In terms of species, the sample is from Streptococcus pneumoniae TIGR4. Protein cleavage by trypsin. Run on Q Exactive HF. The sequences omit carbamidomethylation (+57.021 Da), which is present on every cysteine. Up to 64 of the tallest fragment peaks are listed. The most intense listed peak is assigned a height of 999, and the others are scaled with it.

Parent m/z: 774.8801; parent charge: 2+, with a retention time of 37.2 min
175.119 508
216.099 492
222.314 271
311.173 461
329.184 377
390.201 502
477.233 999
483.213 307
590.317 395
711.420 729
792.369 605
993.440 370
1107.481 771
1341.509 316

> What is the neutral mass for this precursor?
The neutral mass is 1547.746 Da, from (m/z − 1.00728) × 2.

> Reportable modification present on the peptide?
Negative.

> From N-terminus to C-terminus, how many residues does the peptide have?
Length: 15 residues.

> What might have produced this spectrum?
ISQLNSNSDISAGDK
ID confidence: very high

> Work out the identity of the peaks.
y4 at 390.201, y5 at 477.233, y6 at 590.317, b3 at 329.184, b3-H2O at 311.173, internal SQ at 216.099

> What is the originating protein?
Cell shape-determining protein MreC (mreC, Q8DMY2), residues 205 to 219.

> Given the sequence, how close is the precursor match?
The computed m/z is 774.8786; the error is therefore +1.9 ppm.

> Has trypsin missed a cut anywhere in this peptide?
There are none.

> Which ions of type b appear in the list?
b3.